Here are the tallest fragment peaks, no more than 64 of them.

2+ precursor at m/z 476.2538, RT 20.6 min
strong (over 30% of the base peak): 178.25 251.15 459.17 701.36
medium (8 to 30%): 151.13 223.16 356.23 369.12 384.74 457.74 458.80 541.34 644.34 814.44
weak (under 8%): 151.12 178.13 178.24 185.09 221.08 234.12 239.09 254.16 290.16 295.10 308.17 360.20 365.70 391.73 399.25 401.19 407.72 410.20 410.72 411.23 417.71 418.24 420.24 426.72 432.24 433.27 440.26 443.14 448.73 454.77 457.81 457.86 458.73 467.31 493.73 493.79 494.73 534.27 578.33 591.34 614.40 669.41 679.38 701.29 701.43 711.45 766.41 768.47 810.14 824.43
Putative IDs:
1. HLGPEGRSV [high]
Modifications: none | Elemental formula: C40H66N14O13 | Theoretical neutral mass: 950.4934 Da | Cleavages seen: 5 of 8 | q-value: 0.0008 | Observed mass: 950.493 Da | Order taken from the database: P4-E5, G6-S8
Explained peaks:
ion	m/z
a2	223.16
b2	251.15
b3-H2O	290.16
b3	308.17
y8++	407.72
b8++	417.71
y4	418.24
b5	534.27
y6	644.34
y7	701.36
y8	814.44

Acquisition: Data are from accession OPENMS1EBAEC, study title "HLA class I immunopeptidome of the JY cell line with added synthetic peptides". Sample: Homo sapiens. HLA class I peptides from JY cells, spiked with synthetic peptides; DDA LC-MS/MS with precursor range 400-650 m/z. Recorded for this sample: strain: JY cell line. Peptides analyzed as is, no protease digest. Precursor fragmentation: CID.